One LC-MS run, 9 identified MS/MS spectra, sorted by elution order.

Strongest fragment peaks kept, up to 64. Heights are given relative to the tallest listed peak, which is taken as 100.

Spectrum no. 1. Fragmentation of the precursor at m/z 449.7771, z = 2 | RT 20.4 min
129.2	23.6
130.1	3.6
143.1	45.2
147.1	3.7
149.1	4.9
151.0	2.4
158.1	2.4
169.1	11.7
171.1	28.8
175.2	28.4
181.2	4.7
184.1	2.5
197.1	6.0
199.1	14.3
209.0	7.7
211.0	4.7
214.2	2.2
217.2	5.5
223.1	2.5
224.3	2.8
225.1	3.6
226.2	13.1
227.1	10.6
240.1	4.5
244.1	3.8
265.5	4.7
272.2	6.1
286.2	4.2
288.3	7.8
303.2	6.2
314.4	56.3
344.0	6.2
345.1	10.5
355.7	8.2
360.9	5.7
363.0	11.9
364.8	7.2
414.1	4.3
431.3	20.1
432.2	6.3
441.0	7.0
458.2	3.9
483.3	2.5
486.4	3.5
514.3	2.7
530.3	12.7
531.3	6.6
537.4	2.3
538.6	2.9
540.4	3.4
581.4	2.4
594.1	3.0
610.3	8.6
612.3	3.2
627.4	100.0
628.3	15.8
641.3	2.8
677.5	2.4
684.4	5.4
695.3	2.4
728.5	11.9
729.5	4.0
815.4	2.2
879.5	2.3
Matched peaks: 175.2 y1 +R; 303.2 y2 +K; 431.3 y3 +Q; 530.3 y4 +V; 627.4 y5 +P; 314.4 y5^2+; 728.5 y6 +T; 364.8 y6^2+; 171.1 b2 +GL; 272.2 b3 +T; 363.0 b7^2+; 158.1 y1-NH3; 286.2 y2-NH3; 610.3 y5-NH3; 355.7 y6-H2O^2+; 143.1 a2; 432.2 y3 13C; 628.3 y5 13C; 729.5 y6 13C
Peptide matches: {"GLTPVQKR": "99%"}
Elemental formula: C39H71N13O11
Theoretical neutral mass: 897.5396 Da
Backbone bonds with an ion: 6 of 7

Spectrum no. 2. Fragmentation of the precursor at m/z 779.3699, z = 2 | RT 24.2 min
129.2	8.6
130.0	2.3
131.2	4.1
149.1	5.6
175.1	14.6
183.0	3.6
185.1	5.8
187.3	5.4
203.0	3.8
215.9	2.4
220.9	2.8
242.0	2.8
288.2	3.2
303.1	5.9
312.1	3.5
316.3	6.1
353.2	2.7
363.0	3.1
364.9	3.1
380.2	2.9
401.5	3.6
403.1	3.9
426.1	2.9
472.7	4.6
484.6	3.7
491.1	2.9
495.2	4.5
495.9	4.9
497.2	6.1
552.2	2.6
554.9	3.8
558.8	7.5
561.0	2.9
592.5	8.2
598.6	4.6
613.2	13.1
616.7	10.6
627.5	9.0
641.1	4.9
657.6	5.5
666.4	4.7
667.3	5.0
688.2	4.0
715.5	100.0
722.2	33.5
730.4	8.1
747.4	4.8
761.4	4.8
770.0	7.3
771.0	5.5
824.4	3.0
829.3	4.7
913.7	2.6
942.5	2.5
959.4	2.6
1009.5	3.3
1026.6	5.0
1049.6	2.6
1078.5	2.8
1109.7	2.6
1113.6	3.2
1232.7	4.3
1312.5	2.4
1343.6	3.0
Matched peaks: 175.1 y1 +R; 303.1 y2 +Q; 666.4 y5 +PEH; 1026.6 y8 +VC(cam)T; 1113.6 y9 +S; 1343.6 y11 +TE; 316.3 b3 +TIT; 552.2 y4-NH3; 1009.5 y8-NH3; 187.3 a2; 288.2 a3; 613.2 b6-H2O or y10-H2O^2+
Peptide matches: {"TITESVC(cam)TPEHQR": "90%"}
Elemental formula: C63H104N20O24S
Theoretical neutral mass: 1556.7253 Da
Backbone bonds with an ion: 7 of 12

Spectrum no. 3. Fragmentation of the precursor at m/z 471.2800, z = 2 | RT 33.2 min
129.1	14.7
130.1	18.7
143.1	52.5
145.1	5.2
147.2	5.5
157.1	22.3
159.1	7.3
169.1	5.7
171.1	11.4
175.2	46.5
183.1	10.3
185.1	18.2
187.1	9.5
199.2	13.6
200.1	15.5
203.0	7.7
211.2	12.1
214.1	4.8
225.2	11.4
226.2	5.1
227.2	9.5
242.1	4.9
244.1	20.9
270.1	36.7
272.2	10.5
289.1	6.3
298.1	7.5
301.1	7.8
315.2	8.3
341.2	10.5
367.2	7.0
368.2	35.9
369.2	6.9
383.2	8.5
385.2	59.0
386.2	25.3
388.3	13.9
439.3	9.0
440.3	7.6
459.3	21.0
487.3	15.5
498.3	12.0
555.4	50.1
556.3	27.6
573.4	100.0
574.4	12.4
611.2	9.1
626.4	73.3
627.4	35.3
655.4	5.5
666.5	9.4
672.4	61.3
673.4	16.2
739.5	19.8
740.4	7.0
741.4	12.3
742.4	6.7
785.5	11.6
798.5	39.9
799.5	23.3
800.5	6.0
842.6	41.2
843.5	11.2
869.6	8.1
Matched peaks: 175.2 y1 +R; 289.1 y2 +N; 388.3 y3 +V; 459.3 y4 +A; 573.4 y5 +N; 672.4 y6 +V; 785.5 y7 +L; 842.6 y8 +G; 157.1 b2 +VG; 270.1 b3 +L; 272.2 y2-NH3; 655.4 y6-NH3; 129.1 a2; 739.5 a8; 574.4 y5 13C; 673.4 y6 13C; 843.5 y8 13C
Peptide matches: {"VGLVNAVNR": "99%"}
Elemental formula: C40H72N14O12
Theoretical neutral mass: 940.5454 Da
Backbone bonds with an ion: 8 of 8

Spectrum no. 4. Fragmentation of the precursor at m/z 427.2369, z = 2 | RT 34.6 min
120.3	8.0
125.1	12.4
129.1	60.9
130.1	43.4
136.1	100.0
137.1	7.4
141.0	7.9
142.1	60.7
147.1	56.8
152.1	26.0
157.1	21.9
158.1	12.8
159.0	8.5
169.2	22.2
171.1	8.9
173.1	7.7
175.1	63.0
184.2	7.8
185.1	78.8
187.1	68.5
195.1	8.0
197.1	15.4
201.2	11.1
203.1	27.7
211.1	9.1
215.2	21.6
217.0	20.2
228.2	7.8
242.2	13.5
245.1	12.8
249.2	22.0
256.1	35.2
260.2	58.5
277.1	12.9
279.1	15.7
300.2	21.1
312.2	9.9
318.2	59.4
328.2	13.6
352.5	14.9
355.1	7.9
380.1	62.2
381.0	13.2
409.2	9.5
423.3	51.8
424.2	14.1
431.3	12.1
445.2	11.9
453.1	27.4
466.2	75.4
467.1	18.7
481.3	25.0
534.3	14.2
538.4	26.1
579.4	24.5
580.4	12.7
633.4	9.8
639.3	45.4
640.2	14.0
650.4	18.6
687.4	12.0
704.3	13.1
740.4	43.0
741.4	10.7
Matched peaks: 147.1 y1 +K; 260.2 y2 +L; 423.3 y3 +Y; 538.4 y4 +D; 639.3 y5 +T; 740.4 y6 +T; 215.2 b2 +LT; 431.3 b4 +TD; 129.1 y1-H2O; 242.2 y2-H2O; 197.1 b2-H2O; 187.1 a2; 136.1 immonium Y; 424.2 y3 13C; 640.2 y5 13C; 741.4 y6 13C
Peptide matches: {"LTTDYLK": "99%"}
Elemental formula: C39H64N8O13
Theoretical neutral mass: 852.4593 Da
Backbone bonds with an ion: 6 of 6

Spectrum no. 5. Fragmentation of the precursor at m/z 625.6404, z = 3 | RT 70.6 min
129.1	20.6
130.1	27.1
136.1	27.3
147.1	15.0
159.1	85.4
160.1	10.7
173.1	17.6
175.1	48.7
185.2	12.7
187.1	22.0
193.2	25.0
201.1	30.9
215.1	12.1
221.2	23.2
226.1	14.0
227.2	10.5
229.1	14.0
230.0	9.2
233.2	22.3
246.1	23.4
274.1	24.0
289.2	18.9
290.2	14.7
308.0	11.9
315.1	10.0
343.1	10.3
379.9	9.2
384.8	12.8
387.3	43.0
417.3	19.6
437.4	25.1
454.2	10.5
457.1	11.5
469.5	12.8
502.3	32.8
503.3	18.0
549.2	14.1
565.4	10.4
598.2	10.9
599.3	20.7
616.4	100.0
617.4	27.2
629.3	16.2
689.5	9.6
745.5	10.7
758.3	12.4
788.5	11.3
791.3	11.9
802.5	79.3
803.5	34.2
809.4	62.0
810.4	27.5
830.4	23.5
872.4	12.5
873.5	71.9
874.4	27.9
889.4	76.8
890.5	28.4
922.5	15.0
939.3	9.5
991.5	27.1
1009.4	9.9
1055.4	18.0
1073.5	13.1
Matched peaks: 175.1 y1 +R; 274.1 y2 +V; 387.3 y3 +L; 502.3 y4 +D; 616.4 y5 +N; 802.5 y6 +W; 889.4 y7 +S; 417.3 b3 +LRM(ox); 629.3 b5 +PD; 758.3 b6 +E; 379.9 b6^2+; 873.5 b7 +D; 437.4 b7^2+; 1073.5 b9 +LS; 872.4 y7-NH3 or y14-H2O^2+; 159.1 immonium W; 617.4 y5 13C; 874.4 b7 13C; 890.5 y7 13C
Peptide matches: {"LRM(ox)PDEDLSWNDLVR": "99%"}
Elemental formula: C80H127N23O27S
Theoretical neutral mass: 1873.8992 Da
Backbone bonds with an ion: 11 of 14

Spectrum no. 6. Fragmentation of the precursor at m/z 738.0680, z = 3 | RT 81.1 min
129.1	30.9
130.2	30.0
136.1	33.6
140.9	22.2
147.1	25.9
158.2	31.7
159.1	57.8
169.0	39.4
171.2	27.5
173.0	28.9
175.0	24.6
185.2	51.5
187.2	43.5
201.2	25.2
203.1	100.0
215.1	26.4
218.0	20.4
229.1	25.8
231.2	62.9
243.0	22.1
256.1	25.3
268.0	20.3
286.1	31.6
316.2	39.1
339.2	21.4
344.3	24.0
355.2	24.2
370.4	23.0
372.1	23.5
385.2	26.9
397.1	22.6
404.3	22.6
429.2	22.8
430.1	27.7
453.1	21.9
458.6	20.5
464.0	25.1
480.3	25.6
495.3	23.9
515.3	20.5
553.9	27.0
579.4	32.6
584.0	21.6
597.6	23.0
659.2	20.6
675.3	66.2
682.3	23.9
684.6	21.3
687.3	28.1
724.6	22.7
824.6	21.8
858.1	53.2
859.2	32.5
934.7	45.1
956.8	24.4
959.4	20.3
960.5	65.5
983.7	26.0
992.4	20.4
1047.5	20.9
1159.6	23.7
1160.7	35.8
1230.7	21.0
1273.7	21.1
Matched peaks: 147.1 y1 +K; 218.0 y2 +A; 159.1 y3^2+ +V; 659.2 y6 +QLT; 959.4 y9 +KGD; 1159.6 y11 +AE; 1230.7 y12 +A; 858.1 y16^2+; 231.2 b2 +MV; 129.1 y1-H2O; 201.2 y2-NH3; 553.9 b11-H2O^2+; 203.1 a2; 480.3 b5-H2O or y9^2+
Peptide matches: {"MVAPVLEEIAAEKGDQLTVAK": "90%"}
Elemental formula: C97H166N24O32S
Theoretical neutral mass: 2211.1821 Da
Backbone bonds with an ion: 9 of 20

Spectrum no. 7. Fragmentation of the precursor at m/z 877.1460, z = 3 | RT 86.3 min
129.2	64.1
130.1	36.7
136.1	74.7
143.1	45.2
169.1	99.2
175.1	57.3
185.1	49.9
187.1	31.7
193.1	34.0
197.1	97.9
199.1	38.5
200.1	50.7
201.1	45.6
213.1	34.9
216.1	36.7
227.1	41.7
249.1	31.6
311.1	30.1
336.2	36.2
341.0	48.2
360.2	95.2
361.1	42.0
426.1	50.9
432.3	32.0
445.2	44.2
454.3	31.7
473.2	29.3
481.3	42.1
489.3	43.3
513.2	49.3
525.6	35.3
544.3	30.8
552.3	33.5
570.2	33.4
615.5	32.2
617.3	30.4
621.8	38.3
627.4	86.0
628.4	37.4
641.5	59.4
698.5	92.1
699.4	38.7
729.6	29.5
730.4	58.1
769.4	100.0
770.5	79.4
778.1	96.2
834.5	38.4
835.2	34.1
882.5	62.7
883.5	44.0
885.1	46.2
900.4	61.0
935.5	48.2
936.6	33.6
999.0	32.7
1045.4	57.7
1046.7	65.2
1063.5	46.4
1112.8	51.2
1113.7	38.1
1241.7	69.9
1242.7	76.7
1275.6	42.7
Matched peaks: 570.2 y6; 627.4 y7 +G; 698.5 y8 +A; 769.4 y9 +A; 882.5 y10 +I; 1241.7 y13 +PVY; 621.8 y13^2+; 445.2 b5; 935.5 b9; 1275.6 b13; 200.1 y2-H2O; 552.3 y6-H2O; 136.1 immonium Y; 628.4 y7 13C; 699.4 y8 13C; 883.5 y10 13C; 936.6 b9 13C
Peptide matches: {"TKGASIYDVPEGGIPVYIAAGGPVVAK": "90%"}
Elemental formula: C121H193N29O36
Theoretical neutral mass: 2628.4163 Da
Backbone bonds with an ion: 9 of 26

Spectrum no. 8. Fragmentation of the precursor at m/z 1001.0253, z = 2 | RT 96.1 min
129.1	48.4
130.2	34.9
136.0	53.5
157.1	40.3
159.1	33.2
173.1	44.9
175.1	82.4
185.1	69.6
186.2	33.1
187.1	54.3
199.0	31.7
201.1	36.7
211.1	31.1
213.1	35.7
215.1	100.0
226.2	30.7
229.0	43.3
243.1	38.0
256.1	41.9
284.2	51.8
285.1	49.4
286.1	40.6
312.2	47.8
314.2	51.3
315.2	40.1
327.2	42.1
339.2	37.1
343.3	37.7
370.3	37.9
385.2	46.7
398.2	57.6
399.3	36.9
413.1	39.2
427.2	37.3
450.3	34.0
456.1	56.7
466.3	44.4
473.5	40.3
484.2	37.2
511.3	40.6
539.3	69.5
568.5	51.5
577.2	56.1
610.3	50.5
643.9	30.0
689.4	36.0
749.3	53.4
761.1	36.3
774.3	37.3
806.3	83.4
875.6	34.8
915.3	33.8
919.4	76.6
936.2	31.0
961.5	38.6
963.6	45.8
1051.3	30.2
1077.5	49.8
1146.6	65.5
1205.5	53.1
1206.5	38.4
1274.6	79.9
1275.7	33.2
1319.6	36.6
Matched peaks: 175.1 y1 +R; 577.2 y5; 749.3 y7 +GD; 806.3 y8 +G; 919.4 y9 +L; 1146.6 y11 +NL; 1274.6 y12 +Q; 215.1 b2 +TL; 314.2 b3 +V; 385.2 b4 +A; 157.1 y1-H2O; 539.3 b6-H2O; 610.3 b7-H2O; 187.1 a2; 1275.7 y12 13C
Peptide matches: {"TLVATAAVQNLLGGDEAMAR": "99%"}
Elemental formula: C84H145N25O29S
Theoretical neutral mass: 2000.0361 Da
Backbone bonds with an ion: 10 of 19

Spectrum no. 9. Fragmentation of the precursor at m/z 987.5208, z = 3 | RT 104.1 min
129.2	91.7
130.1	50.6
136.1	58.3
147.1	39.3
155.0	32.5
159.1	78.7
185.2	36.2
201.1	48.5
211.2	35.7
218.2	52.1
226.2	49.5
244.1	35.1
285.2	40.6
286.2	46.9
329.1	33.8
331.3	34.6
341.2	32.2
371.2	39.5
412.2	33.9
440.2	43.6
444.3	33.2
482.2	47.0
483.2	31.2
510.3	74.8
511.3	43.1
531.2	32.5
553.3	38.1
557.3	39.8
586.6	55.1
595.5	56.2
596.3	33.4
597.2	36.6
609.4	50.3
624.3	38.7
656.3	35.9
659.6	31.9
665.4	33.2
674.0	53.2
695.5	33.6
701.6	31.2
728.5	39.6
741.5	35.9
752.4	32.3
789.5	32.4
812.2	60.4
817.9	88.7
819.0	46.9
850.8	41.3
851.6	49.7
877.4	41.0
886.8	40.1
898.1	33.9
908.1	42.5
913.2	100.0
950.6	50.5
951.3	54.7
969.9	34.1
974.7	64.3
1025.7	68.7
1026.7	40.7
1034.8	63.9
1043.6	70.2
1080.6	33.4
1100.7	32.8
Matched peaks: 147.1 y1 +K; 218.2 y2 +A; 331.3 y3 +L; 444.3 y4 +L; 557.3 y5 +L; 789.5 y7 +TM; 1100.7 y10 +TPL; 877.4 y16^2+; 286.2 b3 +MGP
Peptide matches: {"MGPAFAAGC(cam)TMIVKPAQETPLTMLLLAK": "90%"}
Elemental formula: C132H222N32O36S4
Theoretical neutral mass: 2959.5407 Da
Backbone bonds with an ion: 9 of 27

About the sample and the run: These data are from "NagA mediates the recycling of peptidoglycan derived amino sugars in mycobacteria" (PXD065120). Derived from Mycolicibacterium smegmatis. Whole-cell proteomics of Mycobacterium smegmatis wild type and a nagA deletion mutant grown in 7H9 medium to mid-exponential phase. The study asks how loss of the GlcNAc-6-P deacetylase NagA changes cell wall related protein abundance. Sample conditions: material: whole cells; medium: Middlebrook 7H9; time: mid-exponential phase (OD600 0.8); genotype: nagA deletion mutant. The proteins had been digested by trypsin. MS used: Orbitrap Fusion. Fragment masses are of low resolution, good to about 0.5 m/z.